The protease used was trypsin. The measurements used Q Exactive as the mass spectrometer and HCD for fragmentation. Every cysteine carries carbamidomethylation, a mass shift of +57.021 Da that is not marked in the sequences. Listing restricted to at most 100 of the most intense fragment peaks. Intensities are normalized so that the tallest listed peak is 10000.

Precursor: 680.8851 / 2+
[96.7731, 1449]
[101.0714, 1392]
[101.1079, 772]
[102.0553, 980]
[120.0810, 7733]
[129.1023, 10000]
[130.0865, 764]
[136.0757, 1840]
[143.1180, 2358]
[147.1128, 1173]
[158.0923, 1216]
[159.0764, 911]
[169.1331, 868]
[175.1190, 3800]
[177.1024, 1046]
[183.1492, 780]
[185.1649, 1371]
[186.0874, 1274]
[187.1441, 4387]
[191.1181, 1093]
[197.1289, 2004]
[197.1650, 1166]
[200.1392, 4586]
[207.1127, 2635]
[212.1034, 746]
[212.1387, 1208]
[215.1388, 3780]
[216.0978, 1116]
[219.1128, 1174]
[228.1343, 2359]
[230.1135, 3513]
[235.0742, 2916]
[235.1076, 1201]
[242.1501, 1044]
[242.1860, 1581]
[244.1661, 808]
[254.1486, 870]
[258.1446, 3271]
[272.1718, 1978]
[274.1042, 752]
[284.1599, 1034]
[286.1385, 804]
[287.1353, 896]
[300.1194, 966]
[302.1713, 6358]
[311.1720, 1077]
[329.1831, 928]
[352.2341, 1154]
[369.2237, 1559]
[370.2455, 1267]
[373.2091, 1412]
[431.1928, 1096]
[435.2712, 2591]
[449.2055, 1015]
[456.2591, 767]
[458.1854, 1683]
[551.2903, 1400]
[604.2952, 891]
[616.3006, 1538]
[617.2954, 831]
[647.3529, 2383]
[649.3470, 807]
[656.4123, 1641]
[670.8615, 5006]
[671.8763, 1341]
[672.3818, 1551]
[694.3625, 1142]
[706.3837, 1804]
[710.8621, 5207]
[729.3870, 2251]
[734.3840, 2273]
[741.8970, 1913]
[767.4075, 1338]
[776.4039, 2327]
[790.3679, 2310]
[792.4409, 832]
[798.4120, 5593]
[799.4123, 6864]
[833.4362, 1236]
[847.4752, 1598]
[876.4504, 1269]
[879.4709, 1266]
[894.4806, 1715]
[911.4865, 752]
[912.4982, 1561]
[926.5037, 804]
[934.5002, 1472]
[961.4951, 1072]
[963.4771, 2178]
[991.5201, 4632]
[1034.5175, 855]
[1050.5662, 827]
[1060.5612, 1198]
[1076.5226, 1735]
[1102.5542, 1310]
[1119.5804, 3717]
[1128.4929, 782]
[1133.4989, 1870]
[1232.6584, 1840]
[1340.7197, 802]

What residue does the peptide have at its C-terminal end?
Arginine, R.

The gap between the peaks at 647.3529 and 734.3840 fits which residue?
The gap comes to 87.0311. The residue that fits is serine (S), residue mass 87.0320.

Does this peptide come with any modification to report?
No.

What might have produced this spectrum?
1. KLQGSLSPDFIR - high, 99%

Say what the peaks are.
101.0714  imm(Q)
101.1079  a1
120.0810  imm(F)
158.0923  y1-NH3
175.1190  y1
242.1860  b2
258.1446  GSL internal
300.1194  SPD internal
352.2341  b3-H2O
370.2455  b3
435.2712  y3
551.2903  y10-H2O^2+
647.3529  y5
671.8763  prec-H2O^2+
672.3818  prec-H2O^2+ M+1
734.3840  y6
847.4752  y7
926.5037  b9
934.5002  y8
991.5201  y9
1102.5542  y10-NH3
1119.5804  y10
1232.6584  y11

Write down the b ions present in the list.
b2, b3 and b9.